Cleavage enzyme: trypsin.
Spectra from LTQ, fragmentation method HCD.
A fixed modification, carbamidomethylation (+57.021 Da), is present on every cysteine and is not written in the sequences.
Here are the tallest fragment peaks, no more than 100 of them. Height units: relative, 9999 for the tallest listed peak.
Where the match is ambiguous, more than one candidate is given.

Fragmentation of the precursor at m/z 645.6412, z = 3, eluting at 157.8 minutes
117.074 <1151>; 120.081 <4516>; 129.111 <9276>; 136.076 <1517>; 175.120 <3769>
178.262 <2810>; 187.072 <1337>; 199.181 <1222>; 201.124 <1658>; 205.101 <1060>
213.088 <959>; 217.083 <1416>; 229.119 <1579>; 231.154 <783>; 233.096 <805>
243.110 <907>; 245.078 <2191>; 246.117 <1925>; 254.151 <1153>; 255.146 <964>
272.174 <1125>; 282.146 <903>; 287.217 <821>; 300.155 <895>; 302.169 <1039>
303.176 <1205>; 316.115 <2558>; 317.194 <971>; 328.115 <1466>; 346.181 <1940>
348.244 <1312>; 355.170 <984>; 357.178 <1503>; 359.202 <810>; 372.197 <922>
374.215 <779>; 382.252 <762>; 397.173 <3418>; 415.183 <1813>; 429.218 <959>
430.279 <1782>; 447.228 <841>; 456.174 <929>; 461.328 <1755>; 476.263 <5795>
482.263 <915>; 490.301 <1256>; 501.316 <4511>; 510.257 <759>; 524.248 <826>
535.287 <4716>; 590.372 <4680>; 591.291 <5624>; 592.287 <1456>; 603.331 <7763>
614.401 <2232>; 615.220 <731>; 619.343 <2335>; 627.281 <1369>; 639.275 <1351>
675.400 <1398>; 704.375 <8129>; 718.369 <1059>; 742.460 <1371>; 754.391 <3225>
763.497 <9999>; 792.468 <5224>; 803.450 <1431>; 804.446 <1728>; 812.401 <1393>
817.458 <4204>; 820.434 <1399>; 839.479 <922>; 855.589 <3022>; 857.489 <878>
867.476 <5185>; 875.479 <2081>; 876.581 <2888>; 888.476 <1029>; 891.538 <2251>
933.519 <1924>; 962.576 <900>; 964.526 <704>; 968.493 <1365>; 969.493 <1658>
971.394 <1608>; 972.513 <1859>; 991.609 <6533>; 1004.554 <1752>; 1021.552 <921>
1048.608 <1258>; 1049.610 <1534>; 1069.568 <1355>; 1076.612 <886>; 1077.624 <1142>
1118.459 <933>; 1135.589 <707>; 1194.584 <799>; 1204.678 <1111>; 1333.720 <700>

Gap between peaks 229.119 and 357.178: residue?
The residue mass of glutamine (Q) is 128.059, which matches the gap of 128.059.

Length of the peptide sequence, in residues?
17 residues in total.

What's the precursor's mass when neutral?
It comes to 1933.902 Da, via (m/z − 1.00728) × 3.

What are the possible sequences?
IDQPDCANGFILDGFPR (99%)

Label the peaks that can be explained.
imm(F) 120.081, y1 175.120, a2 201.124, b2 229.119, internal-ANG 243.110, y2-NH3 255.146, y2 272.174, b3 357.178, internal-DQPD 456.174, y4 476.263, y5 591.291, internal-PDCANG 615.220, y6 704.375, y7 817.458, y8 964.526, b9 971.394, y9 1021.552, b10 1118.459, y10 1135.589